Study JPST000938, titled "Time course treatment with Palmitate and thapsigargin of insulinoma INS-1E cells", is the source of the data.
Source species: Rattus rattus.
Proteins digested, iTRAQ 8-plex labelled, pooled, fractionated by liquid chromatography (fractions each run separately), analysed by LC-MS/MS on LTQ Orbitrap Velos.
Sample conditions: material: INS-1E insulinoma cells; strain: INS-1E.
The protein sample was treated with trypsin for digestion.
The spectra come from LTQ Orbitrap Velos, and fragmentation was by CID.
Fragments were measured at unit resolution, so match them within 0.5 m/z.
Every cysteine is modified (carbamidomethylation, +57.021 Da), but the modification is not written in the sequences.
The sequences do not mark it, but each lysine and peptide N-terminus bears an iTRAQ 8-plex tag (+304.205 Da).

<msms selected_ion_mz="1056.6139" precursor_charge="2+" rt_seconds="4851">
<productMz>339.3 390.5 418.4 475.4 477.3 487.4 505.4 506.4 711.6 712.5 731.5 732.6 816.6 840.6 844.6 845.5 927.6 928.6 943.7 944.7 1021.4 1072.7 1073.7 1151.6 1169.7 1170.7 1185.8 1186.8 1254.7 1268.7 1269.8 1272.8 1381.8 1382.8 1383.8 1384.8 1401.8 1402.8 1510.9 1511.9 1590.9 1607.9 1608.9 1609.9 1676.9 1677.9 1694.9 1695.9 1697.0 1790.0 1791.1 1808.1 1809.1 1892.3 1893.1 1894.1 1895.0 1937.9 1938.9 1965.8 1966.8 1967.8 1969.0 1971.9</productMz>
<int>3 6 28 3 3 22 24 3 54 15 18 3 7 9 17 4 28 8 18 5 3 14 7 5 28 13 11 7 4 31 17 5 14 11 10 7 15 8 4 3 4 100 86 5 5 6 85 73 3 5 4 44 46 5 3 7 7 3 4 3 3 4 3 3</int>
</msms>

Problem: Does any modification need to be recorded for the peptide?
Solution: Negative.

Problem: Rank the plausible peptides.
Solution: LSPEIVELSEPLQVVR
Confidence in the match: 0.99

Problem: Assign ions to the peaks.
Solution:
- 390.5: a1
- 418.4: b1
- 477.3: a2
- 487.4: b2-H2O
- 505.4: b2
- 506.4: b2 13C
- 711.6: y6
- 712.5: y6 13C
- 731.5: b4
- 732.6: b4 13C
- 816.6: a5
- 840.6: y7
- 844.6: b5
- 845.5: b5 13C
- 927.6: y8
- 928.6: y8 13C
- 943.7: b6
- 944.7: b6 13C
- 1072.7: b7
- 1073.7: b7 13C
- 1151.6: y10-H2O
- 1169.7: y10
- 1170.7: y10 13C
- 1185.8: b8
- 1186.8: b8 13C
- 1254.7: b9-H2O
- 1268.7: y11
- 1269.8: y11 13C
- 1272.8: b9
- 1381.8: y12
- 1382.8: y12 13C
- 1401.8: b10
- 1402.8: b10 13C
- 1510.9: y13
- 1511.9: y13 13C
- 1590.9: y14-NH3
- 1607.9: y14
- 1608.9: y14 13C
- 1676.9: y15-H2O
- 1677.9: y15-NH3
- 1694.9: y15
- 1695.9: y15 13C

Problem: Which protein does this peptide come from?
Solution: Transmembrane prolyl 4-hydroxylase (P4htm, A6I372, Rattus norvegicus), residues 304 to 319.

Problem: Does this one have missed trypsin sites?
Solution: Count: 0.

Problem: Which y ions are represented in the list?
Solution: y6, y7, y8, y10, y11, y12, y13, y14 and y15.

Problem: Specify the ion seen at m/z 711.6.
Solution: At m/z 711.6: y6, corresponding to the last 6 residues (PLQVVR), charge 1+.